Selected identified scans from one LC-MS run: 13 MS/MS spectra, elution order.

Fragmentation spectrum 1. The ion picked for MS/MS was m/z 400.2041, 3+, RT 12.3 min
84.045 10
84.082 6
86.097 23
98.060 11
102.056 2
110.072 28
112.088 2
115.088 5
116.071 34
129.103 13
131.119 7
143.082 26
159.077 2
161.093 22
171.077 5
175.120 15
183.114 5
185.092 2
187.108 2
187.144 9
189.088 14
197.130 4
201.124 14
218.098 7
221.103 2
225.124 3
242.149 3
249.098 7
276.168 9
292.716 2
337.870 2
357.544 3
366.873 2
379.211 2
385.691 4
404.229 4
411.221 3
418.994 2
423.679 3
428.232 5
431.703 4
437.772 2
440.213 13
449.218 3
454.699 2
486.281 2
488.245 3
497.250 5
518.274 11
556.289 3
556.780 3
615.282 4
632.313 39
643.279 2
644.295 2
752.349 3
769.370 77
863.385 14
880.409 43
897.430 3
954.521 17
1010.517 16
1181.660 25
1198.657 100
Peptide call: STLQHNNQTR, probability 0.99
Interpreted peaks:
| m/z | ion |
|---|---|
| 769.370 | y6 |
| 880.409 | y7-NH3 |
| 632.313 | y5 |
| 110.072 | imm(H) |
| 86.097 | imm(L/I) |
| 161.093 | a2 |
| 1010.517 | y8 |
| 175.120 | y1 |
| 189.088 | b2 |
| 440.213 | y7-H2O(2+) |
| 518.274 | y4 |
| 84.045 | imm(Q-NH3) |
| 276.168 | y2 |
| 171.077 | b2-H2O |
| 497.250 | y8-NH3(2+) |
| 615.282 | y5-NH3 |
| 404.229 | y3 |
| 752.349 | y6-NH3 |
| 242.149 | int. LQ |
| 556.289 | y9(2+) |
| 897.430 | y7 |
| 449.218 | y7(2+) |
| 112.088 | imm(R-NH3) |
| 379.211 | int. LQH |

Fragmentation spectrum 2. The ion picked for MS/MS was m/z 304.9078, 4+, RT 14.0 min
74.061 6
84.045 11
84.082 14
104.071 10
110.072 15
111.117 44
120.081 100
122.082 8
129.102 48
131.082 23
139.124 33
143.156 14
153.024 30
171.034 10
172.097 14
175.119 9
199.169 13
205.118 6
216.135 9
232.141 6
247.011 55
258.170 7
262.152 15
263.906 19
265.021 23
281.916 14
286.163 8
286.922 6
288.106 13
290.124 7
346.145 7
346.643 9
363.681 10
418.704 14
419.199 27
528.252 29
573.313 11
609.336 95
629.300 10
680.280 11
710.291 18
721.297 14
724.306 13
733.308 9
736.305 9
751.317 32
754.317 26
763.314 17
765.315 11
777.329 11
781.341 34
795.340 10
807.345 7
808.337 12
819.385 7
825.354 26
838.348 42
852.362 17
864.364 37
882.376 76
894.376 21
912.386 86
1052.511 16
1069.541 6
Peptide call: FSKQPTHESR, probability 0.99
Interpreted peaks:
| m/z | ion |
|---|---|
| 120.081 | imm(F) |
| 528.252 | y4 |
| 419.199 | y7-NH3(2+) |
| 1052.511 | y9-NH3 |
| 110.072 | imm(H) |
| 262.152 | y2 |
| 84.082 | imm(K-NH3) |
| 418.704 | y7-H2O(2+) |
| 84.045 | imm(E-H2O) |
| 629.300 | y5 |
| 363.681 | y6(2+) |
| 175.119 | y1 |
| 1069.541 | y9 |
| 74.061 | imm(T) |

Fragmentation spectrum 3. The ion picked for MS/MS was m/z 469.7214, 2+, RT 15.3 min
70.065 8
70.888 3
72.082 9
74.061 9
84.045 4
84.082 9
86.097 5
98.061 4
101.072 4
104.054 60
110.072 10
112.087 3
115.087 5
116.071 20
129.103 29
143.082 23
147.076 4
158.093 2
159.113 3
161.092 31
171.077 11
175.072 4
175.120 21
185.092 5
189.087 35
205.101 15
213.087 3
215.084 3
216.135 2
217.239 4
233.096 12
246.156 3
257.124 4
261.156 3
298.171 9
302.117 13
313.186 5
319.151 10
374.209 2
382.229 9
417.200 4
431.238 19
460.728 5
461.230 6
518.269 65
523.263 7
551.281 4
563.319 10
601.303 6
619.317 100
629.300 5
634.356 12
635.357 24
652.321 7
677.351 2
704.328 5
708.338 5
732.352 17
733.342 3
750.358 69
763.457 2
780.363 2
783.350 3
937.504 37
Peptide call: STMTSGQAR, probability 0.99
Interpreted peaks:
| m/z | ion |
|---|---|
| 619.317 | y6 |
| 750.358 | y7 |
| 518.269 | y5 |
| 104.054 | imm(M) |
| 189.087 | b2 |
| 161.092 | a2 |
| 175.120 | y1 |
| 431.238 | y4 |
| 732.352 | y7-H2O |
| 205.101 | int. TM-CO |
| 302.117 | b3-H2O |
| 233.096 | int. TM |
| 171.077 | b2-H2O |
| 74.061 | imm(T) |
| 601.303 | y6-H2O |
| 101.072 | imm(Q) |
| 257.124 | int. GQA |
| 84.045 | imm(Q-NH3) |
| 417.200 | y8-H2O(2+) |
| 112.087 | imm(R-NH3) |
| 215.084 | int. TM-H2O |
| 246.156 | y2 |
| 158.093 | y1-NH3 |

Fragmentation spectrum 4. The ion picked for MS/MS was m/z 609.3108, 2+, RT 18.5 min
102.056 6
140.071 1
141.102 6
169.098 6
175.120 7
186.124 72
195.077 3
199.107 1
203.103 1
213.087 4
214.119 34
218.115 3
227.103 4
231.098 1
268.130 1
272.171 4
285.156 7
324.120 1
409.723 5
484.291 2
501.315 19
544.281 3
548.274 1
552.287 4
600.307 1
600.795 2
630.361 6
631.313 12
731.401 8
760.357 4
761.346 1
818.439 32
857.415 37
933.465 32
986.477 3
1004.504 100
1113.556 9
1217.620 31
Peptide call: NVADSTEPTKR, probability 0.99
Interpreted peaks:
| m/z | ion |
|---|---|
| 1004.504 | y9 |
| 186.124 | a2 |
| 214.119 | b2 |
| 933.465 | y8 |
| 818.439 | y7 |
| 1217.620 | precursor |
| 501.315 | y4 |
| 731.401 | y6 |
| 175.120 | y1 |
| 285.156 | b3 |
| 630.361 | y5 |
| 102.056 | imm(E) |
| 409.723 | y7(2+) |
| 213.087 | int. TE-H2O |
| 552.287 | y10(2+) |
| 227.103 | int. EP |
| 484.291 | y4-NH3 |
| 600.795 | precursor-NH3(2+) |
| 203.103 | int. TE-CO |
| 199.107 | int. PT |
| 268.130 | b3-NH3 |
| 231.098 | int. TE |
| 600.307 | precursor-H2O(2+) |

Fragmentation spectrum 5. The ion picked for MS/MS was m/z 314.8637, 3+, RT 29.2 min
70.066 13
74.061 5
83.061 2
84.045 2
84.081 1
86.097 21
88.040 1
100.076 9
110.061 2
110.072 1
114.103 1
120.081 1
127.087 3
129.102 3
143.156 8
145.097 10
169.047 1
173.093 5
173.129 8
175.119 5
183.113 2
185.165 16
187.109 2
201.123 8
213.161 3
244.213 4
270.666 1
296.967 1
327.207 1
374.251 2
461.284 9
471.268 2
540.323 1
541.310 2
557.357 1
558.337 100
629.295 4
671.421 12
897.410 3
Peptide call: ATVIPSAKR, probability 0.99
Interpreted peaks:
| m/z | ion |
|---|---|
| 558.337 | y5 |
| 86.097 | imm(L/I) |
| 185.165 | int. VI-CO |
| 70.066 | imm(P) |
| 671.421 | y6 |
| 145.097 | a2 |
| 461.284 | y4 |
| 173.129 | int. TV-CO |
| 201.123 | int. TV |
| 175.119 | y1 |
| 173.093 | b2 |
| 74.061 | imm(T) |
| 213.161 | int. VI |
| 374.251 | y3 |
| 541.310 | y5-NH3 |
| 183.113 | int. TV-H2O |
| 540.323 | y5-H2O |
| 84.081 | imm(K-NH3) |
| 270.666 | y5-H2O(2+) |
| 327.207 | y6-H2O(2+) |

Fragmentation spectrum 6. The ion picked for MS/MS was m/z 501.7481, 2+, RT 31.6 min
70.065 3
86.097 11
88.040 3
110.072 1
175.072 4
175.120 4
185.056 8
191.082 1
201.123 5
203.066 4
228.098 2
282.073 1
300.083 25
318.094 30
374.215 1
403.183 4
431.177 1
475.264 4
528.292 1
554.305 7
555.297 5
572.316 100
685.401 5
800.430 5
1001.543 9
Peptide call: DSDIPTAQR, probability 0.99
Interpreted peaks:
| m/z | ion |
|---|---|
| 572.316 | y5 |
| 318.094 | b3 |
| 300.083 | b3-H2O |
| 86.097 | imm(L/I) |
| 185.056 | b2-H2O |
| 554.305 | y5-H2O |
| 685.401 | y6 |
| 800.430 | y7 |
| 203.066 | b2 |
| 175.120 | y1 |
| 475.264 | y4 |
| 175.072 | a2 |
| 403.183 | a4 |
| 88.040 | a1 |
| 70.065 | imm(P) |
| 374.215 | y3 |
| 431.177 | b4 |

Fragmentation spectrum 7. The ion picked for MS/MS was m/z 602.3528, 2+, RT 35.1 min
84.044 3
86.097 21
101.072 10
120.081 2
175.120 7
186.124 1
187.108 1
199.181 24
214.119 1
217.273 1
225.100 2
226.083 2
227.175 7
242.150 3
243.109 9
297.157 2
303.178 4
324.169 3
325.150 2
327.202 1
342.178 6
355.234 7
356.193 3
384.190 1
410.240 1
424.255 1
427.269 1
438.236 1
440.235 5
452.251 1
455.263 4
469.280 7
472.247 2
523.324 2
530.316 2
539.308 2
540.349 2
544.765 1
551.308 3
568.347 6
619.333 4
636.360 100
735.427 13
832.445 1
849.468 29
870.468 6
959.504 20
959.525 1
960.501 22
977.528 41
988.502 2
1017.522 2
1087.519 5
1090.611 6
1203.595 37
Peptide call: IIQNVPVHQR, probability 0.99
Interpreted peaks:
| m/z | ion |
|---|---|
| 636.360 | y5 |
| 977.528 | y8 |
| 849.468 | y7 |
| 199.181 | a2 |
| 960.501 | y8-NH3 |
| 86.097 | imm(L/I) |
| 735.427 | y6 |
| 101.072 | imm(Q) |
| 243.109 | int. QN |
| 469.280 | b4 |
| 175.120 | y1 |
| 227.175 | b2 |
| 355.234 | b3 |
| 1090.611 | y9 |
| 568.347 | b5 |
| 342.178 | int. QNV |
| 440.235 | y3 |
| 455.263 | int. IQNV |
| 303.178 | y2 |
| 619.333 | y5-NH3 |
| 242.150 | int. IQ |
| 356.193 | int. IQN |
| 84.044 | imm(Q-NH3) |
| 539.308 | y4 |
| 540.349 | a5 |
| 832.445 | y7-NH3 |
| 214.119 | int. NV |
| 410.240 | int. NVPV |
| 186.124 | int. NV-CO |
| 452.251 | b4-NH3 |

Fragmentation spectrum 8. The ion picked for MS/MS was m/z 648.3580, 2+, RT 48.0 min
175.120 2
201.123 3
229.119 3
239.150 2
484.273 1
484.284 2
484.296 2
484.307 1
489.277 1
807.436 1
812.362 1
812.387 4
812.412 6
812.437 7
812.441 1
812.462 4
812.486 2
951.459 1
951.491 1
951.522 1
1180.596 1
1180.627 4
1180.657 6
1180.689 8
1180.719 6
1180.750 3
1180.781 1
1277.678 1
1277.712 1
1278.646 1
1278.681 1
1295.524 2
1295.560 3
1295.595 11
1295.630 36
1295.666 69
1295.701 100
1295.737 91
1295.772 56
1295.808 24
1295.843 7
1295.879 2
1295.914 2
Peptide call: DIVRPPESGLGR, probability 0.90
Interpreted peaks:
| m/z | ion |
|---|---|
| 1295.701 | precursor |
| 1180.689 | y11 |
| 812.437 | y8 |
| 201.123 | a2 |
| 229.119 | b2 |
| 175.120 | y1 |
| 484.284 | b4 |
| 951.491 | b9 |
| 807.436 | b7 |
| 489.277 | y5 |

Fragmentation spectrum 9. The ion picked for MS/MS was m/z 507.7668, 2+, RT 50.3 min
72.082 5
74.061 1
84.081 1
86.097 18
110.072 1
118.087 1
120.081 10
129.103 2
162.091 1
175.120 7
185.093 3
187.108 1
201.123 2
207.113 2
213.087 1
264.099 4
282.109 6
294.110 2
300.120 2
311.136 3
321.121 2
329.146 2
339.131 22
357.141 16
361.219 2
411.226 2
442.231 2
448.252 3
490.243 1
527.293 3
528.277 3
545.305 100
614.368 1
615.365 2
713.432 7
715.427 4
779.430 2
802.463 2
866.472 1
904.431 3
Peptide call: [-17.0265]-QTSGLPSSVR, probability 0.99
Interpreted peaks:
| m/z | ion |
|---|---|
| 545.305 | y5 |
| 339.131 | b4-H2O |
| 86.097 | imm(L/I) |
| 357.141 | b4 |
| 175.120 | y1 |
| 282.109 | b3-H2O |
| 72.082 | imm(V) |
| 528.277 | y5-NH3 |
| 527.293 | y5-H2O |
| 448.252 | y4 |
| 185.093 | a2 |
| 329.146 | a4 |
| 300.120 | b3 |
| 361.219 | y3 |
| 187.108 | int. SV |
| 213.087 | b2 |
| 74.061 | imm(T) |

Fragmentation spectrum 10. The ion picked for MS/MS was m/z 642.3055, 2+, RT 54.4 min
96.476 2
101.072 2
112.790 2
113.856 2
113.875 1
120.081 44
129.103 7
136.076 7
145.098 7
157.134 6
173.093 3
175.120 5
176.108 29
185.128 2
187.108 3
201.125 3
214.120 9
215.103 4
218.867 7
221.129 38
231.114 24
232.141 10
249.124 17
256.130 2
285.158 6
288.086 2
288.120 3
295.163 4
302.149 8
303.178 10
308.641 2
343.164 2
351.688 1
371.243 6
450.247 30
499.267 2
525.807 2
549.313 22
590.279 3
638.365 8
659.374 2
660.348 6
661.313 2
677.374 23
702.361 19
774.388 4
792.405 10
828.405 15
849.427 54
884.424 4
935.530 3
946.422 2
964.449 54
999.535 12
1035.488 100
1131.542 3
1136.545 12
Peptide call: FTADGDQVFAGR, probability 0.99
Interpreted peaks:
| m/z | ion |
|---|---|
| 1035.488 | y10 |
| 964.449 | y9 |
| 849.427 | y8 |
| 120.081 | imm(F) |
| 221.129 | a2 |
| 450.247 | y4 |
| 231.114 | b2-H2O |
| 677.374 | y6 |
| 549.313 | y5 |
| 249.124 | b2 |
| 1136.545 | y11 |
| 303.178 | y3 |
| 792.405 | y7 |
| 232.141 | y2 |
| 302.149 | b3-H2O |
| 145.098 | int. TA-CO |
| 660.348 | y6-NH3 |
| 175.120 | y1 |
| 774.388 | y7-H2O |
| 173.093 | int. TA |
| 288.120 | int. TAD |
| 101.072 | imm(Q) |
| 343.164 | int. DQV |
| 288.086 | int. DGD |

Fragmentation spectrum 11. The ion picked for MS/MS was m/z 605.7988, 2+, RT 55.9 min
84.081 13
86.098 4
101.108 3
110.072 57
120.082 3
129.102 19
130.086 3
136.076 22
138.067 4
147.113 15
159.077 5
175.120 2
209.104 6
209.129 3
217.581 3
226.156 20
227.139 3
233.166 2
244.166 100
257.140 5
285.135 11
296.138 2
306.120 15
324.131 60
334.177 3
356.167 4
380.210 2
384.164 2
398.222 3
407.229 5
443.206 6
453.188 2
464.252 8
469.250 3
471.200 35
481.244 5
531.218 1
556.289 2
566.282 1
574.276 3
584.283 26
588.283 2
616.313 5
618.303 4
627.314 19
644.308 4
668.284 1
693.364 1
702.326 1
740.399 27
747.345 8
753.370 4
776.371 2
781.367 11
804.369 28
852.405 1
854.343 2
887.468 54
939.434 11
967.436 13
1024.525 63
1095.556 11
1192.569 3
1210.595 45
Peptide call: DAHFIYGYPK, probability 0.99
Interpreted peaks:
| m/z | ion |
|---|---|
| 244.166 | y2 |
| 1024.525 | y8 |
| 324.131 | b3 |
| 110.072 | imm(H) |
| 887.468 | y7 |
| 1210.595 | precursor |
| 471.200 | b4 |
| 804.369 | b7 |
| 740.399 | y6 |
| 584.283 | b5 |
| 136.076 | imm(Y) |
| 226.156 | y2-H2O |
| 129.102 | y1-H2O |
| 627.314 | y5 |
| 306.120 | b3-H2O |
| 147.113 | y1 |
| 84.081 | imm(K-NH3) |
| 967.436 | b8 |
| 939.434 | a8 |
| 1095.556 | y9 |
| 285.135 | int. HF |
| 747.345 | b6 |
| 464.252 | y4 |
| 443.206 | a4 |
| 209.104 | int. AH |
| 257.140 | int. HF-CO |
| 159.077 | a2 |
| 481.244 | int. FIYG |
| 407.229 | y3 |
| 86.098 | imm(L/I) |
| 130.086 | y1-NH3 |
| 334.177 | int. IYG |
| 101.108 | imm(K) |
| 120.082 | imm(F) |
| 398.222 | int. HFI |
| 227.139 | y2-NH3 |
| 296.138 | a3 |
| 556.289 | a5 |
| 776.371 | a7 |
| 453.188 | b4-H2O |

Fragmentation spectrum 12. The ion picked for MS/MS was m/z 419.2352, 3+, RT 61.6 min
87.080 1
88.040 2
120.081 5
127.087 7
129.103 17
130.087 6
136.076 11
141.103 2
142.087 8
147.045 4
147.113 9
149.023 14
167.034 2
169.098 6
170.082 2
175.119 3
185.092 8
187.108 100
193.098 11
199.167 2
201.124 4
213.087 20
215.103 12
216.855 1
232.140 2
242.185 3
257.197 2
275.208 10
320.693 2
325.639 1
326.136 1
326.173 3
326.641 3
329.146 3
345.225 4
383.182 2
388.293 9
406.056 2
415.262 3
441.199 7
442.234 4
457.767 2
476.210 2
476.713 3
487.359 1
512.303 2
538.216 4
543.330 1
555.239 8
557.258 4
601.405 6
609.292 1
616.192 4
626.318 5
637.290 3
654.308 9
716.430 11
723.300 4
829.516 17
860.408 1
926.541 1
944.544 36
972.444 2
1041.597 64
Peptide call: DVPDLDNVIKK, probability 0.99
Interpreted peaks:
| m/z | ion |
|---|---|
| 187.108 | a2 |
| 1041.597 | y9 |
| 944.544 | y8 |
| 213.087 | int. PD |
| 829.516 | y7 |
| 129.103 | y1-H2O |
| 215.103 | b2 |
| 716.430 | y6 |
| 275.208 | y2 |
| 147.113 | y1 |
| 388.293 | y3 |
| 654.308 | int. PDLDNV |
| 555.239 | int. PDLDN |
| 185.092 | int. PD-CO |
| 441.199 | int. PDLD |
| 601.405 | y5 |
| 130.087 | y1-NH3 |
| 442.234 | int. LDNV |
| 242.185 | int. IK |
| 637.290 | b6-H2O |
| 326.173 | int. PDL |
| 415.262 | y7(2+) |
| 329.146 | int. DNV |
| 88.040 | a1 |
| 257.197 | y2-H2O |
| 926.541 | y8-H2O |
| 487.359 | y4 |

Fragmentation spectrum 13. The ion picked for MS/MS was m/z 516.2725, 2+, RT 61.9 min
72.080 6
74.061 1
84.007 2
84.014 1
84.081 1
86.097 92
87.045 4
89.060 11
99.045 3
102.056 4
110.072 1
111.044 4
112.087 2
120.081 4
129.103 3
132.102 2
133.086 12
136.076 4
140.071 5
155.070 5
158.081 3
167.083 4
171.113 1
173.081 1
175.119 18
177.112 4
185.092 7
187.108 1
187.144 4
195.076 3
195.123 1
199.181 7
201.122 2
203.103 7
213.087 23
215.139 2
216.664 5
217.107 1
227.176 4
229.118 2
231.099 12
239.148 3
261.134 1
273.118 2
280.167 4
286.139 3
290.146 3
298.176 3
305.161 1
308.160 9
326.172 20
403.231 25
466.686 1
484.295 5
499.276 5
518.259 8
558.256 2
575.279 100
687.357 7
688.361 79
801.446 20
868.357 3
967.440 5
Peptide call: ETILGDIDR, probability 0.99
Interpreted peaks:
| m/z | ion |
|---|---|
| 575.279 | y5 |
| 86.097 | imm(L/I) |
| 688.361 | y6 |
| 403.231 | y3 |
| 213.087 | b2-H2O |
| 801.446 | y7 |
| 326.172 | b3-H2O |
| 175.119 | y1 |
| 231.099 | b2 |
| 518.259 | y4 |
| 199.181 | int. IL-CO |
| 203.103 | a2 |
| 187.144 | int. TI-CO |
| 102.056 | a1 |
| 227.176 | int. IL |
| 286.139 | int. LGD |
| 290.146 | y2 |
| 273.118 | y2-NH3 |
| 215.139 | int. TI |
| 201.122 | int. DI-CO |
| 229.118 | int. DI |
| 112.087 | imm(R-NH3) |
| 558.256 | y5-NH3 |
| 171.113 | int. LG |
| 74.061 | imm(T) |

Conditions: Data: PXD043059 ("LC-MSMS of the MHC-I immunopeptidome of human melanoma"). Derived from Homo sapiens. Experimental condition: extract: MHC class I immunoprecipitated peptides. Digestion enzyme: none used. Tandem mass spectra were obtained on orbitrap.